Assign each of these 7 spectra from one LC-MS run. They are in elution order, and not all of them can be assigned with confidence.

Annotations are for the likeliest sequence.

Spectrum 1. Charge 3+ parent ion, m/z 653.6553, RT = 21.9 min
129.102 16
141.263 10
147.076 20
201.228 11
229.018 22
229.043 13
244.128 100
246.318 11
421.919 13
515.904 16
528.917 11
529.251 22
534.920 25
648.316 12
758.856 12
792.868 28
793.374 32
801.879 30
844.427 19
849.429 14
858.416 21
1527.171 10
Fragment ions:
  147.076 y1 +Q
  244.128 y2 +P
  648.316 b12^2+
  801.879 b15^2+ +YGS
  858.416 b16^2+ +L
  792.868 b15-H2O^2+
  793.374 b15-NH3^2+
  849.429 b16-H2O^2+
Candidate: GKDSHHPARTAHYGSLPQ, 35% or KDSH(cam)HPARTAHYGSLPQ, 5% or KDSHH(cam)PARTAHYGSLPQ, 5% or anything else, 55%

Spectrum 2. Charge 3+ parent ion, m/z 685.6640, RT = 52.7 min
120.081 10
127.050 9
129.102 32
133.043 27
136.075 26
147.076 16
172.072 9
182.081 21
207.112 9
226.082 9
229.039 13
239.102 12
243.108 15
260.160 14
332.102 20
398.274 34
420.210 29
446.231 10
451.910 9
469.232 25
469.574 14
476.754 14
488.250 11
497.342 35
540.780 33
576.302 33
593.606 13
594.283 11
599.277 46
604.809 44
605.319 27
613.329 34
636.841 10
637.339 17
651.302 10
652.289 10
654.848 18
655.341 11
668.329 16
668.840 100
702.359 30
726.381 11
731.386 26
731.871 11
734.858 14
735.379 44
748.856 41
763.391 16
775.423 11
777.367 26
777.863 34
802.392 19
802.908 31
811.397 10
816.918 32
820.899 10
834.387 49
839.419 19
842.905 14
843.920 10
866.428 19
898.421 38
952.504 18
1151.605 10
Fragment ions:
  147.076 y2 +GA
  260.160 y3 +I
  702.359 b5
  839.419 b6 +H
  420.210 b6^2+
  952.504 b7 +I
  476.754 b7^2+
  540.780 b8^2+ +Q
  1151.605 b9 +A
  576.302 b9^2+
  604.809 b10^2+ +G
  668.840 b11^2+ +Q
  748.856 b12^2+ +C(cam)
  777.367 b13^2+ +G
  834.387 b14^2+ +N
  898.421 b15^2+ +Q
  775.423 b6-CH4SO
  332.102 internal C(cam)GN
  133.043 immonium C(cam)
  777.863 b13^2+ iso1
Candidate: M(ox)RE(cam)IVHIQAGQC(cam)GNQIGA, 35% or M(ox)RE(cam)IVHLQAGQC(cam)GNQIGA, 35% or anything else, 30%

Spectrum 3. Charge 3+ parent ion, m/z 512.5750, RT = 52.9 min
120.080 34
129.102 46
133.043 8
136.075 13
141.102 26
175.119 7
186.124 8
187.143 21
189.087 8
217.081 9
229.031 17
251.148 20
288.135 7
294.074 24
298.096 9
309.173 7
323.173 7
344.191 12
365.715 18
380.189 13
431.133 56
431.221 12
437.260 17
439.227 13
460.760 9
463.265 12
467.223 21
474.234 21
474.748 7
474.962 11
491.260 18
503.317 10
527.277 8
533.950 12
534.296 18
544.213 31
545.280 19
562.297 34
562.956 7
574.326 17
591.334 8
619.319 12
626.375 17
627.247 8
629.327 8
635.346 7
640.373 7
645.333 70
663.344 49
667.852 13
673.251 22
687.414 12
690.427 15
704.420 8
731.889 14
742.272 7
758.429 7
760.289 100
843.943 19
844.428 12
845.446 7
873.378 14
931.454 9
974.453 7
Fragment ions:
  294.074 y2 +C(cam)D
  431.133 y3 +H
  544.213 y4 +L
  760.289 y6 +SE
  873.378 y7 +L
  186.124 b1 +(cam)-K
  344.191 b3 +GT
  491.260 b4 +F
  562.297 b5 +A
  663.344 b6 +T
  474.234 b4-NH3
  645.333 b6-H2O
  323.173 b6-H2O^2+
  845.446 b8-H2O
  463.265 a4
  635.346 a6
  189.087 internal SE-CO
  217.081 internal SE
  251.148 internal LH
  298.096 internal HC(cam)
  380.189 internal ELH
  467.223 internal SELH
  120.080 immonium F
  133.043 immonium C(cam)
Candidate: (cam)-KGTFATLSELHC(cam)D, 50% or K(cam)GTFATLSELHC(cam)D, 5% or anything else, 45%

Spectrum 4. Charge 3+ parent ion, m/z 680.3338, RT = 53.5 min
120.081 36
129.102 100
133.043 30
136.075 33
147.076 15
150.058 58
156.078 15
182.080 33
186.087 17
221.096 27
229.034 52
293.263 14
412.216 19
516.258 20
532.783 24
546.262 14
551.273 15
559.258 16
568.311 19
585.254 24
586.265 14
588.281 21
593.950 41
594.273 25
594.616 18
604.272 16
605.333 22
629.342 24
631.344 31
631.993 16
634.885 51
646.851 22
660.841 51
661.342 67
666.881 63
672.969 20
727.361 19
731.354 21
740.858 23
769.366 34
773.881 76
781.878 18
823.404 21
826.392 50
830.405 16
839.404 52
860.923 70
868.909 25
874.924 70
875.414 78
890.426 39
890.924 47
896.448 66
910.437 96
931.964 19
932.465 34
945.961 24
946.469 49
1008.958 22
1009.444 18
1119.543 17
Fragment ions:
  147.076 y2 +GA
  629.342 b5
  412.216 b6^2+ +H(cam)
  532.783 b8^2+ +IQ
  568.311 b9^2+ +A
  660.841 b11^2+ +GQ
  740.858 b12^2+ +C(cam)
  769.366 b13^2+ +G
  826.392 b14^2+ +N
  890.426 b15^2+ +Q
  945.961 y17-NH3^2+
  133.043 immonium C(cam)
  661.342 b11^2+ iso1
  890.924 b15^2+ iso1
  946.469 y17-NH3^2+ iso1
Candidate: MREIVH(cam)IQAGQC(cam)GNQIGA, 35% or MREIVH(cam)LQAGQC(cam)GNQIGA, 35% or anything else, 30%

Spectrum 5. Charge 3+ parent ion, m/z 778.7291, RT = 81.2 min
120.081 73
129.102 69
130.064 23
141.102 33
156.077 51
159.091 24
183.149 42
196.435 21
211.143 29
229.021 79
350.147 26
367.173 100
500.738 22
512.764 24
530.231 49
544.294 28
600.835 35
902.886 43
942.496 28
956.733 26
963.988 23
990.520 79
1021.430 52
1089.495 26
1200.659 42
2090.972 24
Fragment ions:
  156.077 y1 +H
  367.173 y3 +PN
  530.231 y4 +Y
  1021.430 y8
  990.520 b8
  544.294 b9^2+ +P
  1200.659 b10 +L
  600.835 b10^2+
  350.147 y3-NH3
  183.149 internal PL-CO
  211.143 internal PL
  120.081 immonium F
Candidate: KK(cam)LGTEEFPLIDQTFYPNH, 15% or KKLGTEE(cam)FPLIDQTFYPNH, 10% or KKLGTE(cam)EFPLIDQTFYPNH, 10% or anything else, 65%

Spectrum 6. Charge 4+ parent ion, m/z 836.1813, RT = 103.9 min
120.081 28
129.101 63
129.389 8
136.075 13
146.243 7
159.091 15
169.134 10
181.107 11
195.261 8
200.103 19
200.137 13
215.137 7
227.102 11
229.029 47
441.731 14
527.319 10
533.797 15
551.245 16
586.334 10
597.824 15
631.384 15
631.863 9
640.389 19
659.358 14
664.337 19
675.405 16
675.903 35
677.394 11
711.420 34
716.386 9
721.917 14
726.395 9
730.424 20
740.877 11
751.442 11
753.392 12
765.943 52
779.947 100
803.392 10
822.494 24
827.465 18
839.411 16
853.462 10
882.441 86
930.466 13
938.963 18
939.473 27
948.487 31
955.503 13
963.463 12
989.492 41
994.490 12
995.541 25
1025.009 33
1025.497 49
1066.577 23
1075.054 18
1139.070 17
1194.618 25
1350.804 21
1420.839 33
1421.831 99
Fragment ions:
  551.245 y5
  664.337 y6 +I
  948.487 y9 +GNI
  803.392 y15^2+
  938.963 y18^2+ +ISA
  989.492 y19^2+ +T
  1025.009 y20^2+ +A
  527.319 b5
  882.441 b8 +PEE
  441.731 b8^2+
  995.541 b9 +I
  1066.577 b10 +A
  533.797 b10^2+
  1194.618 b11 +Q
  597.824 b11^2+
  129.101 y1-H2O
  930.466 y9-H2O
Candidate: KPVTTPEEIAQVATISAN(deam)GDKEIGNIISDAMK, 80% or anything else, 20%

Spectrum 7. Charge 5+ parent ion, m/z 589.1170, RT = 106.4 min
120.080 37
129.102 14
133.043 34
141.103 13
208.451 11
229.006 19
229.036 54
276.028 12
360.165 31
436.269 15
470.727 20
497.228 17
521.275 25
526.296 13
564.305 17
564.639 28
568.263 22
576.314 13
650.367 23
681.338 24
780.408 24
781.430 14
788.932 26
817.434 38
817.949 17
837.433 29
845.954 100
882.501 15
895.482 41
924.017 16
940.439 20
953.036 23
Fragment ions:
  360.165 y3 +HFG
  497.228 y4 +H
  568.263 y5 +A
  681.338 y6 +L
  780.408 y7 +V
  940.439 y8 +C(cam)
  470.727 y8^2+
  436.269 b3 +KLH(cam)
  650.367 b5 +VD
  788.932 b13^2+
  526.296 b13^3+
  845.954 b14^2+ +N
  564.305 b14^3+
  895.482 b15^2+ +V
  837.433 b14-NH3^2+
  120.080 immonium F
  133.043 immonium C(cam)
  564.639 b14^3+ iso1
Candidate: KLH(cam)VDPENFRLLGNVLVC(cam)VLAHHFG, 20% or (cam)-KLHVDPENFRLLGNVLVC(cam)VLAHHFG, 10% or anything else, 70%

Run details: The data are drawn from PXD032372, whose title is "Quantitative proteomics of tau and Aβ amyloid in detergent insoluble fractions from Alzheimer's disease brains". Species: Homo sapiens. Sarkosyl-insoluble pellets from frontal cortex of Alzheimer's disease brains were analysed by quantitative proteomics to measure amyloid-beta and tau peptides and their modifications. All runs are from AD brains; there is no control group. 1% sarkosyl extraction of frontal cortex, 100,000g pellet, trypsin or Lys-N digestion, stable isotope labelled standards, label-free LC-MS/MS on Orbitrap. Conditions of this sample: material: frontal cortex; clinical group: Alzheimer's disease. Proteins were digested with Lys-N. The instrument in this experiment was Orbitrap Eclipse; ions were fragmented by HCD.